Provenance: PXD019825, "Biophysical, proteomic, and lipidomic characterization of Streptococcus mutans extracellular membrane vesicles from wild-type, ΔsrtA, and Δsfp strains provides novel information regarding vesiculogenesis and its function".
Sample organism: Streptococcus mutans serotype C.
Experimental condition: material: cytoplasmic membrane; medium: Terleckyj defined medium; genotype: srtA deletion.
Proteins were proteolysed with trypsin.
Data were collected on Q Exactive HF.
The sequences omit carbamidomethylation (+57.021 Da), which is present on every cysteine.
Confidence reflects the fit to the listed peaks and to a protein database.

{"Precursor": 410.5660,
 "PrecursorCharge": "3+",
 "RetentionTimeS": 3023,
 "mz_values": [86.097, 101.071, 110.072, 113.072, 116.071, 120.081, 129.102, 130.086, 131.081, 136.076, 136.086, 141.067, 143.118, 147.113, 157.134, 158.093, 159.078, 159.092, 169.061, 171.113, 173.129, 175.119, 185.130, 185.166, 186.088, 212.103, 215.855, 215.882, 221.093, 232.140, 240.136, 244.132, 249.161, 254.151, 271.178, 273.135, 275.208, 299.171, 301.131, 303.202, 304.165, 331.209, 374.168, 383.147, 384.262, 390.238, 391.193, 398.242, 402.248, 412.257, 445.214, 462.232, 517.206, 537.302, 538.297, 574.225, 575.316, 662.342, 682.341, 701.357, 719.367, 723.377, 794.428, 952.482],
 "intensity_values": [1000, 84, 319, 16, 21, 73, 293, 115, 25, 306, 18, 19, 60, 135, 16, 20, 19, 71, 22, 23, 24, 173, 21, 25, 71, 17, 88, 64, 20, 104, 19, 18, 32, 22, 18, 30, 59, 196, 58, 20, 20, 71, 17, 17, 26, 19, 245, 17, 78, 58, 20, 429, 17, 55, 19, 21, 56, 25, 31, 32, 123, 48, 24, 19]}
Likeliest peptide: IGQLVGSLASER [0.99]
Modifications: none; Chemical formula: C52H92N16O18; Theoretical neutral mass: 1228.6776 Da; Matched intensity: 54%; Bond coverage: 10 of 11; Protein match: UPF0210 protein SMU_73 (SMU_73, Q8DWH7); Residues: 248-259; Taxon: Streptococcus mutans; Observed mass: 1228.676 Da
Assigned peaks:
  175.12 y1 +R
  304.17 y2 +E
  391.19 y3 +S
  462.23 y4 +A
  575.32 y5 +L
  662.34 y6 +S
  719.37 y7 +G
  171.11 b2 +IG
  299.17 b3 +Q
  412.26 b4 +L
  158.09 y1-NH3
  374.17 y3-NH3
  701.36 y7-H2O
  143.12 a2
  271.18 a3
  384.26 a4
  131.08 AS-CO internal
  141.07 AS-H2O internal
  157.13 LA-CO internal
  159.08 AS internal
  185.13 LA internal
  186.09 GQ internal
  244.13 VGS internal
  398.24 GQLV internal
  86.10 imm. L/I
  101.07 imm. Q